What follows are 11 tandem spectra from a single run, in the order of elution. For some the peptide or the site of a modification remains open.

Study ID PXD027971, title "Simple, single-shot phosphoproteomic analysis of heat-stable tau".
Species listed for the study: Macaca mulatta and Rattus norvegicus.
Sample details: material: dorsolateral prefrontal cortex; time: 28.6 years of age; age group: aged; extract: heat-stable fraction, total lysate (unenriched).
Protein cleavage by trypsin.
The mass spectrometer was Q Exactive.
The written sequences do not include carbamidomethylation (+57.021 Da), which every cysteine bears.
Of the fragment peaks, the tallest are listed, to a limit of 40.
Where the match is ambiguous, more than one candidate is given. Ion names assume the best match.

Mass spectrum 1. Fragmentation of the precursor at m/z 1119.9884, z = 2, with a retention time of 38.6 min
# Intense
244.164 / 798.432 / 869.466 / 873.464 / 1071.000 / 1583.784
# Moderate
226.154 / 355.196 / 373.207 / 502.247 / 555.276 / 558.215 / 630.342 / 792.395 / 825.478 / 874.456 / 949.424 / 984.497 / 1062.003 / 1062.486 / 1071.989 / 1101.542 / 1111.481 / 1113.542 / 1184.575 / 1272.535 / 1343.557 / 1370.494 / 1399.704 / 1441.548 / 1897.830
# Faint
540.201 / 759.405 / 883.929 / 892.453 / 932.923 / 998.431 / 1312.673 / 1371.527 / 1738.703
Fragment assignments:
244.164	y2
373.207	y3
502.247	y4
630.342	y5
798.432	y7
869.466	y8
984.497	y9
1113.542	y10
1184.575	y11
1312.673	y12
1399.704	y13
1583.784	y15
792.395	y15(2+)
932.923	y17(2+)
1370.494	b13
1441.548	b14
226.154	y2-H2O
355.196	y3-H2O
883.929	y17-H3PO4(2+)
558.215	b6-H3PO4
1272.535	b13-H3PO4
1343.557	b14-H3PO4
1897.830	b19-H3PO4
949.424	b19-H3PO4(2+)
1071.000	precursor-H3PO4(2+)
1111.481	precursor-NH3(2+)
555.276	internal-PAKEE
Candidate sequences:
1) ASTDNS(+79.97)PSSKAEDAPAKEEPK | 98%
Matched intensity: 75%

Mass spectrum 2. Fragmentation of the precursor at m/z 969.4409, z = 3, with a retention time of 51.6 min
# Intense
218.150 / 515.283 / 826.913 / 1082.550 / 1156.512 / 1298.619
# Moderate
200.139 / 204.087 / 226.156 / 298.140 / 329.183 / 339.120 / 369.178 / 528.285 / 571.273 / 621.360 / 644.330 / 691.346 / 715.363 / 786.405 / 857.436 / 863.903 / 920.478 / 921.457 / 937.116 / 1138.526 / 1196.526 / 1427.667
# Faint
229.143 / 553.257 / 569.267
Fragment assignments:
218.150	y2
515.283	y5
644.330	y6
715.363	y7
786.405	y8
857.436	y9
1082.550	y11
1298.619	y13
1427.667	y14
826.913	y16(2+)
200.139	b2
329.183	b3
528.285	b6
1196.526	b23(2+)
369.178	b4-NH3
1156.512	b12-H3PO4
863.903	b17-H3PO4(2+)
226.156	internal-PK
298.140	internal-AEP
571.273	internal-PKESE
Candidate sequences:
1) KAEGAATEEEGT(+79.97)PKESEPQAAAEPAEAK | 70%
2) KAEGAAT(+79.97)EEEGTPKESEPQAAAEPAEAK | 20%
The site of the modification is ambiguous.

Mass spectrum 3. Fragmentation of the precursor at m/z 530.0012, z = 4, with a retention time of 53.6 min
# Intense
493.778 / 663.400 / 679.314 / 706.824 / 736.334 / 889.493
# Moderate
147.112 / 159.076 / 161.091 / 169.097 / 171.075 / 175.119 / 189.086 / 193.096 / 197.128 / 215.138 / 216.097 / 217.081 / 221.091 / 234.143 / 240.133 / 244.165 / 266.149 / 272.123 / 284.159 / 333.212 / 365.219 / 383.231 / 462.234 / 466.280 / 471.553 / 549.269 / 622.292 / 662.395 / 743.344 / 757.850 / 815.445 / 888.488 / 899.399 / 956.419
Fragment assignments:
147.112	y1
234.143	y2
462.234	y4
549.269	y5
743.344	y7
706.824	y13(2+)
471.553	y13(3+)
189.086	b2
171.075	b2-H2O
272.123	b3-H2O
679.314	b13-NH3(2+)
161.091	a2
Candidate sequences:
1) STTSQVTPAEEKDGHSPMSK | 90%
Matched intensity: 27%
Further peaks fit a co-eluting peptide: TGYGGGFNER (2+), giving b2 159.076, y1 175.119, y5 622.292, y7 736.334, y8 899.399, y9 956.419

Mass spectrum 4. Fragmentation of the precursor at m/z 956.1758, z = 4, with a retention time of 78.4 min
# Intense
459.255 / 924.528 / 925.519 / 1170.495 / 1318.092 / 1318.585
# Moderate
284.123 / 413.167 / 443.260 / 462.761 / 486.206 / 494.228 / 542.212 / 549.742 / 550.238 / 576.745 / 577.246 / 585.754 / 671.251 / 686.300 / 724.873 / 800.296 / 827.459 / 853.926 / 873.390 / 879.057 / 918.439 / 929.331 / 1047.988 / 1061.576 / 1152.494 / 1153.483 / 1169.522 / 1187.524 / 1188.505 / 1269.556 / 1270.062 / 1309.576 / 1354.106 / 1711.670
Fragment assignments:
459.255	y4
827.459	y8
462.761	y9(2+)
1061.576	y10
724.873	y14(2+)
853.926	y16(2+)
918.439	y17(2+)
1269.556	y23(2+)
1318.092	y24(2+)
879.057	y24(3+)
1187.524	b11
1309.576	y24-NH3(2+)
686.300	b6-NH3
486.206	b9-NH3(2+)
549.742	b10-H2O(2+)
550.238	b10-NH3(2+)
1169.522	b11-H2O
1170.495	b11-NH3
585.754	b11-NH3(2+)
284.123	internal-PGE
413.167	internal-PGEE
542.212	internal-PGEEE
671.251	internal-PGEEEE
1270.062	y23(2+)+i
1318.585	y24(2+)+i
Candidate sequences:
1) QESKTEGNNQAPGEEEEEEEEATNTHPPASLPSQK | 90%
Matched intensity: 61%

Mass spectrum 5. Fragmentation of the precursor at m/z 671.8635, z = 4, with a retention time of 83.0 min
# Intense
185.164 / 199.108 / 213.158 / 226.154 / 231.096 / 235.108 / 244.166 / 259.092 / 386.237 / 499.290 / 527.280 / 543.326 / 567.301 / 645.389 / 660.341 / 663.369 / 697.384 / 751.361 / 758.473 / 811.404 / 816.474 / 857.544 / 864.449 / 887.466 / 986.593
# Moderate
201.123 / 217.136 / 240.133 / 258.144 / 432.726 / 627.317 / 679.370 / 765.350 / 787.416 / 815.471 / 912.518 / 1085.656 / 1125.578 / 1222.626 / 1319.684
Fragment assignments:
244.166	y2
499.290	y5
697.384	y7
1125.578	y11
1222.626	y12
1319.684	y13
660.341	y13(2+)
386.237	b4
912.518	b9
226.154	y2-H2O
679.370	y7-H2O
240.133	internal-TGV-H2O
258.144	internal-TGV
527.280	internal-PTKAE
Candidate sequences:
1) KTGVPTKAEPMPKPPPETTPTPGTPK | 90%
Matched intensity: 35%
Further peaks fit a co-eluting peptide: EEVEVLKEQIK (2+), giving b2 259.092, y5 645.389, y6 758.473, y7 857.544, y8 986.593, y9 1085.656

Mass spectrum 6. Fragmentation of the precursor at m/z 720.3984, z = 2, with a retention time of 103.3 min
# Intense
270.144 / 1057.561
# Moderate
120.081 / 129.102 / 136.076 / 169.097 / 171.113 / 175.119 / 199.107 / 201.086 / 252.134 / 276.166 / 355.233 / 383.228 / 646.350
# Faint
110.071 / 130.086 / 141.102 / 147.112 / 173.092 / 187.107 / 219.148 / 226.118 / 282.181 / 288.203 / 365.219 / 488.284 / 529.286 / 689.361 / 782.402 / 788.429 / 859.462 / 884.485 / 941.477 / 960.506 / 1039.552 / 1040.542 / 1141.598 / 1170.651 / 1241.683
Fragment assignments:
175.119	y1
276.166	y2
689.361	y6
788.429	y7
859.462	y8
960.506	y9
1057.561	y10
529.286	y10(2+)
1170.651	y11
1241.683	y12
199.107	b2
270.144	b3
383.228	b4
1039.552	y10-H2O
1040.542	y10-NH3
252.134	b3-H2O
365.219	b4-H2O
171.113	a2
355.233	a4
141.102	internal-PA-CO
169.097	internal-PA
173.092	internal-TA
282.181	internal-PAI
Candidate sequences:
1) TPAIPTAVNLADTR | 99%
Matched intensity: 82%

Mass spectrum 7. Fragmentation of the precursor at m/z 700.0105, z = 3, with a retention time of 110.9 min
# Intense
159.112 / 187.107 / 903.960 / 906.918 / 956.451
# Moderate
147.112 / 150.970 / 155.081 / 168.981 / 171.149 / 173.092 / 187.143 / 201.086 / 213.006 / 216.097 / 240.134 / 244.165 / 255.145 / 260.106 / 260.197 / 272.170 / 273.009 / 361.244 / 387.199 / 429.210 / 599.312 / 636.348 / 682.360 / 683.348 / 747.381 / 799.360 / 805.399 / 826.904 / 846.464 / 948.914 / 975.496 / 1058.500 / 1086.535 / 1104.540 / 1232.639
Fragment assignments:
147.112	y1
260.197	y2
361.244	y3
846.464	y7
975.496	y8
1104.540	y9
1232.639	y10
826.904	y14(2+)
906.918	y15(2+)
956.451	y16(2+)
187.107	b2
1086.535	y9-H2O
159.112	a2
260.106	internal-VC
Candidate sequences:
1) SVVCSGFEKEEEENLTLK | 90%
Matched intensity: 48%
Taxon: Macaca mulatta

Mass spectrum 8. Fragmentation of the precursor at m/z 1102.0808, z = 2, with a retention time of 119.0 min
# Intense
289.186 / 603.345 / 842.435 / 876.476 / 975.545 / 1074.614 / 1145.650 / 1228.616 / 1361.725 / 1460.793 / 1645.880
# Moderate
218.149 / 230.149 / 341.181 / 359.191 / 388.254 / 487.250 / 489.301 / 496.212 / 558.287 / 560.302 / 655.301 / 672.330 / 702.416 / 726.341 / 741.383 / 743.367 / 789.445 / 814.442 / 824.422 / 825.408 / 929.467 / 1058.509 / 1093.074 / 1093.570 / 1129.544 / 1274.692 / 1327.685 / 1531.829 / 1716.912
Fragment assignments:
218.149	y2
289.186	y3
388.254	y4
489.301	y5
603.345	y6
702.416	y7
789.445	y8
876.476	y9
975.545	y10
1074.614	y11
1145.650	y12
1274.692	y13
1361.725	y14
1460.793	y15
1531.829	y16
1645.880	y17
1716.912	y18
230.149	b2
359.191	b3
487.250	b4
558.287	b5
672.330	b6
743.367	b7
842.435	b8
929.467	b9
1058.509	b10
1129.544	b11
1228.616	b12
1327.685	b13
814.442	y17-H2O(2+)
341.181	b3-H2O
655.301	b6-NH3
726.341	b7-NH3
824.422	b8-H2O
825.408	b8-NH3
1093.074	precursor-H2O(2+)
1093.570	precursor-NH3(2+)
Candidate sequences:
1) TKEQANAVSEAVVSSVNTVAAK | 99%
Matched intensity: 96%

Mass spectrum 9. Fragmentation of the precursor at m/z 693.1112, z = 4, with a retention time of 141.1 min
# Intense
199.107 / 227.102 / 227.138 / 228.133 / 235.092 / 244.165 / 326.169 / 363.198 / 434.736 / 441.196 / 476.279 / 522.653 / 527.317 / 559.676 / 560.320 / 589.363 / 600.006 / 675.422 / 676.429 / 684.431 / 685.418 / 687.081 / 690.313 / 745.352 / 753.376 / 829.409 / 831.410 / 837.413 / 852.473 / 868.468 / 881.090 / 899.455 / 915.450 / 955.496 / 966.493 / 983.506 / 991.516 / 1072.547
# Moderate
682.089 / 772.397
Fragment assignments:
560.320	y4
772.397	y6
829.409	y7
966.493	y8
753.376	y13(2+)
527.317	b5
852.473	b8
837.413	b23(3+)
326.169	internal-PEV
441.196	internal-PEVD
Candidate sequences:
1) VDIKAPEVNLNAPEVDVHGPDWNLK | 90%
Matched intensity: 34%

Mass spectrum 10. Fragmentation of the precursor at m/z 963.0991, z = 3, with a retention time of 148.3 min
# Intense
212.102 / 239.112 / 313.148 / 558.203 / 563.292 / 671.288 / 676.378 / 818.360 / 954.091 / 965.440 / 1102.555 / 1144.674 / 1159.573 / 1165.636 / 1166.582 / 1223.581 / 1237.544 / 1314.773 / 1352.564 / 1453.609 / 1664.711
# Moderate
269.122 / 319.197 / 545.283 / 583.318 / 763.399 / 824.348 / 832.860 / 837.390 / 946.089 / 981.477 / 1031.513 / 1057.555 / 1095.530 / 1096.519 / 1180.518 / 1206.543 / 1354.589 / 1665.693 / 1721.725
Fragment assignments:
319.197	y3
1352.564	y11
1453.609	y12
1664.711	y14
832.860	y14(2+)
1721.725	y15
239.112	b2
563.292	b6
676.378	b7
763.399	b8
981.477	b10
1095.530	b11
1223.581	b13
824.348	y14-NH3(2+)
545.283	b6-H2O
1102.555	b12-CH4SO
1206.543	b13-NH3
212.102	internal-PN
269.122	internal-GPN
313.148	internal-PNT
Candidate sequences:
1) HTGPGILSM(+15.99)ANAGPNTNGS(+79.97)QFFICTAK | 80%
2) HTGPGILSM(+15.99)ANAGPNTNGSQFFICT(+79.97)AK | 5%
The site of the modification is ambiguous.

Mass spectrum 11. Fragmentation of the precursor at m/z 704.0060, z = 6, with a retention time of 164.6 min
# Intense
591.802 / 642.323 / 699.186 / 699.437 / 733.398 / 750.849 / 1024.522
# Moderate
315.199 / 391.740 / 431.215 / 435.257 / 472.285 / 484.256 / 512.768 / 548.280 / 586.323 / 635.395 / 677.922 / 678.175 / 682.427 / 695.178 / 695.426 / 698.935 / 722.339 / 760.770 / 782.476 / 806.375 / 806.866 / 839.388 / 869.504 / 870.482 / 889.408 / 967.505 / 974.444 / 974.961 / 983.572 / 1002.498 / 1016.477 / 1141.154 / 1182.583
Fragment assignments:
472.285	y4
586.323	y5
733.398	y6
967.505	y8
484.256	y8(2+)
1024.522	y9
512.768	y9(2+)
548.280	y10(2+)
1182.583	y11
591.802	y11(2+)
642.323	y12(2+)
722.339	y13(2+)
750.849	y14(2+)
806.375	y15-NH3(2+)
Candidate sequences:
1) VWGSITGLTEGLHGFHVHQFGDNTQGCTSAGPHFNPLSR | 90%
Matched intensity: 45%